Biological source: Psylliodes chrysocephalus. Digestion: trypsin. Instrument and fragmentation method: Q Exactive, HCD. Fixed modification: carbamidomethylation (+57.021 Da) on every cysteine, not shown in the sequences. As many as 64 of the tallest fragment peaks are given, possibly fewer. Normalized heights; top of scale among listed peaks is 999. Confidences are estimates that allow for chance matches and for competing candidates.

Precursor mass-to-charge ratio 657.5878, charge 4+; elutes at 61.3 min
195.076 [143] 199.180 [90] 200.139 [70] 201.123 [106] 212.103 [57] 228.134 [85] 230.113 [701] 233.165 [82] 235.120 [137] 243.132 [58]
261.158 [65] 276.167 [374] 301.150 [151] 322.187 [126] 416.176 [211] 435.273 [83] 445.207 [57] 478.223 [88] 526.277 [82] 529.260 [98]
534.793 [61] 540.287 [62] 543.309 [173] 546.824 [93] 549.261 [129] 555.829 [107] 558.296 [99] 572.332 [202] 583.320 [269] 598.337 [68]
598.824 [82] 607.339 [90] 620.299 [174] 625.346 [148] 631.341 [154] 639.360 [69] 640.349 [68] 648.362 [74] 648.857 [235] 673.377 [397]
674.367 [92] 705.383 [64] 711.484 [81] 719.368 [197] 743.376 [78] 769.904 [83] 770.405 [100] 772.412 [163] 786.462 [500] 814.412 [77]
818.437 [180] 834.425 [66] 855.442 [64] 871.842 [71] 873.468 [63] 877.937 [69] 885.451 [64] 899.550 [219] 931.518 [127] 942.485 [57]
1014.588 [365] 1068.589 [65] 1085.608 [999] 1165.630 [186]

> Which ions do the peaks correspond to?
276.167: y2 | 478.223: y4 | 549.261: y5 | 620.299: y6 | 719.368: y7 | 818.437: y8 | 931.518: y9 | 1068.589: y10 | 534.793: y10²⁺ | 1165.630: y11 | 583.320: y11²⁺ | 705.383: y13²⁺ | 769.904: y14²⁺ | 834.425: y15²⁺ | 877.937: y16²⁺ | 261.158: b2 | 526.277: b5 | 625.346: b6 | 772.412: b7 | 873.468: b8 | 607.339: b6-H2O | 942.485: b9-H2O | 233.165: a2 | 212.103: int(AAS-H2O) | 230.113: int(AAS) | 322.187: int(LAH) | 770.405: y14²⁺ iso1

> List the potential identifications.
FLAHGVFTSEEMLPHLVVAASDTR
Conf.: confident

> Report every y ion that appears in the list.
y2, y4, y5, y6, y7, y8, y9, y10, y11, y13, y14, y15 and y16.